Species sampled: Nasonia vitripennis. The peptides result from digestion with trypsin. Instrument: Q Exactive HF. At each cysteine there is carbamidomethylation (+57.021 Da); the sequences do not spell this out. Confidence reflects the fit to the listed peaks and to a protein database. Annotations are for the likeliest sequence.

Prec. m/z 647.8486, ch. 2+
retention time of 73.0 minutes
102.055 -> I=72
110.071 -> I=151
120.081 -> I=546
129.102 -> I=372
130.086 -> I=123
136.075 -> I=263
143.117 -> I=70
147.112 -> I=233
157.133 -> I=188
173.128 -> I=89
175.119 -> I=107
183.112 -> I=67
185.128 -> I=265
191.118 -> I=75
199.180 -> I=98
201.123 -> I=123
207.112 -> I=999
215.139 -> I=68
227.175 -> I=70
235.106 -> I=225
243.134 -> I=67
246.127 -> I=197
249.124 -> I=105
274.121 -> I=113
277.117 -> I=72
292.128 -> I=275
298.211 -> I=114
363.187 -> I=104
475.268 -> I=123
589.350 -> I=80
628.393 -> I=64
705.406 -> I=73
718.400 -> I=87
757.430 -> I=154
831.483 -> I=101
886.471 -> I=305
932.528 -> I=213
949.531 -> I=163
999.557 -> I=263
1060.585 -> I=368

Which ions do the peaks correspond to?
147.112,y1
363.187,y3
589.350,y5
718.400,y6
831.483,y7
932.528,y8
1060.585,y10
235.106,b2
292.128,b3
129.102,y1-H2O
130.086,y1-NH3
274.121,b3-H2O
207.112,a2
199.180,int(II-CO)
215.139,int(TL)
227.175,int(II)
243.134,int(LE)
102.055,imm(E)
120.081,imm(F)

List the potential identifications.
SFGATLEIITDK
Certainty: 99%

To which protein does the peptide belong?
Eukaryotic peptide chain release factor subunit 1 (100118208, A0A7M7H6Y0), residues 384 to 395.